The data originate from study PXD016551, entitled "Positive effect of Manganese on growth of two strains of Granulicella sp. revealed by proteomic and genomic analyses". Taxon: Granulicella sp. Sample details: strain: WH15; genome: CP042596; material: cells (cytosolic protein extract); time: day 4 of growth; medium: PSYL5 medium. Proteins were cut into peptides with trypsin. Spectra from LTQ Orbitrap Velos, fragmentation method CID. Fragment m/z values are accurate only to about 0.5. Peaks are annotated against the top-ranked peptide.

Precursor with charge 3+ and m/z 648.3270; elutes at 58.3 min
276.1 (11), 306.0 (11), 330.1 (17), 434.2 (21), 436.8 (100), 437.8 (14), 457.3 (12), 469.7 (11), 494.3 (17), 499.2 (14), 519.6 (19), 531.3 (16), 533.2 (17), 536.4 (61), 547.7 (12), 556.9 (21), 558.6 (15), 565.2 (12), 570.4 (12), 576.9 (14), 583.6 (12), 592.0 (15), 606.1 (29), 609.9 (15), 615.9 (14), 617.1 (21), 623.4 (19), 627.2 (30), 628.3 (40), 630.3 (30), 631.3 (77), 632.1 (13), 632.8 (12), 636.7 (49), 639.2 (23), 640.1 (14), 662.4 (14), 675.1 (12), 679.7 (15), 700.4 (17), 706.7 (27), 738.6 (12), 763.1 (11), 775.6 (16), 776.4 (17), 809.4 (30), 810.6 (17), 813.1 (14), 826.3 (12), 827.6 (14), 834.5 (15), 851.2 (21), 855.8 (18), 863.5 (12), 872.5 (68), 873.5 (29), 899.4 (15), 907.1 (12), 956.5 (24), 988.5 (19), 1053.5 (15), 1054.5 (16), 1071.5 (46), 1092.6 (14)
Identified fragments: y4 434.2, y5 +V 533.2, y6 +E 662.4, y8 +PL 872.5, y8^2 436.8, y9^2 +D 494.3, y11^2 +EE 623.4, y15^2 851.2, b8 956.5, b9 +D 1071.5, b9^2 536.4, b7-H2O 809.4, b9-H2O 1053.5, b7-H2O iso1 810.6, y8 iso1 873.5
Best candidate: ELRDLAEEDPLEVEASK, confident, 99%
Molecular formula: C82H135N21O33
Error: +3.1 ppm
Matched intensity: 36%
Measured neutral mass: 1941.959 Da